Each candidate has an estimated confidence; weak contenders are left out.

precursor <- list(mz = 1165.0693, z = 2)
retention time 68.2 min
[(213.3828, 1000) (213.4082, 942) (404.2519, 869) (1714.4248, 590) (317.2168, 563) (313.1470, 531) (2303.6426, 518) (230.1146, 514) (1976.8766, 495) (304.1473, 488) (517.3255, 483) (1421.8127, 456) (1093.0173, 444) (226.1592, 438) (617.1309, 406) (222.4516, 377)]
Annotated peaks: b2 230.1146, b3-H2O 313.1470, y2 317.2168, y3 404.2519, y4 517.3255
First choice: QTTVSNSQQAYQEAFEISKK[Acetyl]
Match confidence: less likely
Close rivals: QTTVSNSQQAYQEAFEISK[Acetyl]K, less likely
Precursor neutral mass: 2328.124 Da

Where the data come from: Taxon: Mus musculus. Sample details: strain: 3T3-L1; material: differentiating adipocyte cells; extract: acetyl-lysine peptide immunoaffinity enrichment. Protein cleavage by trypsin. Instrument for these spectra: Q Exactive HF.